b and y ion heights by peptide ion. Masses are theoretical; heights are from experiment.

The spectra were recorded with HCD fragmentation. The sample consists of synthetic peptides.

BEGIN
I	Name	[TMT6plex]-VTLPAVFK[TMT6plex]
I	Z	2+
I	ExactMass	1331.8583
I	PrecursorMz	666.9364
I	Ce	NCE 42
m/z  RelativeIntensity  ion
430.286  100.0  b2
329.239  69.0  b1
790.502  54.0  y5
376.276  42.0  y1
523.344  42.0  y2
543.370  39.0  b3
622.413  15.0  y3
711.460  13.0  b5
693.450  8.0  y4
1004.634  8.0  y7
810.529  7.0  b6
903.586  5.0  y6
640.423  3.0  b4
395.755  2.0  y5++
957.597  2.0  b7
END

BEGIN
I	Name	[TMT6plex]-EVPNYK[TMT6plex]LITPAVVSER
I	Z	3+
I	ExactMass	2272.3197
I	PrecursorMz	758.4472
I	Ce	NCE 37
m/z  RelativeIntensity  ion
359.213  100.0  b1
458.281  68.0  b2
175.119  52.0  y1
595.353  52.0  b6++
651.895  40.0  b7++
908.530  38.0  y14++
757.420  37.0  y7
708.437  29.0  b8++
758.961  29.0  b9++
858.468  20.0  y8
971.552  18.0  y9
843.006  15.0  b11++
1084.636  14.0  y10
669.377  8.0  b4
892.540  8.0  b12++
958.064  8.0  y15++
391.194  7.0  y3
490.262  7.0  y4
721.451  5.0  y11++
802.982  5.0  y12++
1050.111  5.0  b15++
304.162  4.0  y2
589.330  4.0  y5
832.440  4.0  b5
555.334  3.0  b3
660.367  3.0  y6
860.004  3.0  y13++
942.074  3.0  b13++
379.214  1.0  y7++
807.487  1.0  b10++
END

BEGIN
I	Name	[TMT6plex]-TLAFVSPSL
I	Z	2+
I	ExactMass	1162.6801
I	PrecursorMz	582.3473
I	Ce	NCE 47
m/z  RelativeIntensity  ion
515.339  100.0  b3
662.407  50.0  b4
444.302  49.0  b2
331.218  33.0  b1
219.134  16.0  y2
316.187  15.0  y3
761.476  6.0  b5
132.102  5.0  y1
848.508  2.0  b6
END

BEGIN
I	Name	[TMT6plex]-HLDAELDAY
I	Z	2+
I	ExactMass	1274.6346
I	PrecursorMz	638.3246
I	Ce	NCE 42
m/z  RelativeIntensity  ion
595.340  100.0  b3
367.229  61.0  b1
795.420  61.0  b5
666.377  47.0  b4
333.692  41.0  b4++
182.081  35.0  y1
480.313  23.0  b2
398.214  19.0  b5++
1023.531  9.0  b7
253.118  8.0  y2
908.504  3.0  b6
454.756  1.0  b6++
END

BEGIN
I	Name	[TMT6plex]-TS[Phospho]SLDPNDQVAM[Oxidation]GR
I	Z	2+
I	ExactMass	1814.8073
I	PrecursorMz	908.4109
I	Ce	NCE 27
m/z  RelativeIntensity  ion
813.359  100.0  b5
1003.463  78.0  y9
677.340  29.0  y6
498.216  14.0  b2
1139.482  12.0  b8
698.332  10.0  b4
331.218  8.0  b1
450.213  7.0  y4
1118.490  6.0  y10
1318.606  6.0  y12
232.140  5.0  y2
175.119  3.0  y1
549.281  3.0  y5
585.248  3.0  b3
379.176  2.0  y3
792.367  2.0  y7
1366.609  2.0  b10
END

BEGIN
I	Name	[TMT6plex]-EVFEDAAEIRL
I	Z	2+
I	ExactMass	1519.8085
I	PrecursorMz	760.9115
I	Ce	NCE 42
m/z  RelativeIntensity  ion
359.213  100.0  b1
288.203  71.0  y2
401.287  63.0  y3
849.419  62.0  b5
672.404  55.0  y6
458.281  48.0  b2
920.456  27.0  b6
605.350  25.0  b3
991.493  19.0  b7
734.392  16.0  b4
1120.536  16.0  b8
787.431  10.0  y7
1063.542  8.0  y9
1162.610  7.0  y10
601.367  4.0  y5
916.473  4.0  y8
530.330  3.0  y4
695.364  3.0  b10++
1233.620  2.0  b9
132.102  1.0  y1
END